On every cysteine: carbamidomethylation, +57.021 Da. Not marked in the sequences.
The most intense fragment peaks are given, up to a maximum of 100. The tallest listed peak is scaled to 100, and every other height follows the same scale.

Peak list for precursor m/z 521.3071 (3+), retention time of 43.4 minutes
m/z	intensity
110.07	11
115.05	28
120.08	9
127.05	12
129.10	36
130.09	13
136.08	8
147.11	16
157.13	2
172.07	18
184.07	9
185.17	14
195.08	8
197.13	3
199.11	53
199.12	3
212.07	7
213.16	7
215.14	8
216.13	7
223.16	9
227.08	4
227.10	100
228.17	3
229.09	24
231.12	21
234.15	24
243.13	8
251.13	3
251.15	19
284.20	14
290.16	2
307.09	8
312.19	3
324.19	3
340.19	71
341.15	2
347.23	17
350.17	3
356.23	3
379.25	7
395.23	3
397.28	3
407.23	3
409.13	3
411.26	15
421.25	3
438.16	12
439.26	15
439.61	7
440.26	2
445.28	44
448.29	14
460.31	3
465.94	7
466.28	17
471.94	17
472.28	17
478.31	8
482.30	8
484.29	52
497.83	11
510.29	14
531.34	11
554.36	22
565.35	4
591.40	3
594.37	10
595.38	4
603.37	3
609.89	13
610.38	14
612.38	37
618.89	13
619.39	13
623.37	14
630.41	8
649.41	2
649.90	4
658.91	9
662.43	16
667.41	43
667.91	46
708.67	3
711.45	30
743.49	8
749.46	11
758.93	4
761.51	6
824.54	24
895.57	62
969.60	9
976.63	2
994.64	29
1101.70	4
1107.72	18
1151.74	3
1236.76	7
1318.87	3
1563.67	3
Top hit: GGNPELVALVKHLSK, confident
Mods: none | Calculated monoisotopic mass: 1560.8988 Da | Precursor mass error: +0.4 ppm | Intensity explained: 77% | Bonds covered: 13 of 14 | Protein: Geranylgeranyl pyrophosphate synthase (GGPS1, O95749) | Position in protein: 279-293 | Precursor neutral mass: 1560.899 Da
Peak assignments:
110.07	immonium H
115.05	b2
129.10	y1-H2O
130.09	y1-NH3
147.11	y1
172.07	internal GN
185.17	internal LV-CO
199.11	internal PE-CO
212.07	b3-NH3
213.16	internal LV
215.14	internal EL-CO
216.13	y2-H2O
223.16	internal HL-CO
227.10	internal PE
228.17	internal VK
229.09	b3
234.15	y2
243.13	internal EL
251.15	internal HL
284.20	internal LVA
340.19	internal PEL
347.23	y3
356.23	y6 2+
379.25	internal KHL
438.16	b5-NH3
445.28	y12 3+
448.29	y8 2+
466.28	y4-H2O
478.31	internal LVKH
484.29	y4
497.83	y9 2+
510.29	internal PELVA
554.36	y10 2+
594.37	y5-H2O
609.89	y11-H2O 2+
610.38	y11-H2O 2+ isotope
612.38	y5
618.89	y11 2+
619.39	y11 2+ isotope
623.37	internal PELVAL
667.41	y12 2+
667.91	y12 2+ isotope
711.45	y6
824.54	y7
895.57	y8
976.63	y9-H2O
994.64	y9
1107.72	y10
1236.76	y11

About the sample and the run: The sample was taken from Homo sapiens. The protease used was trypsin. Fragmentation | HCD.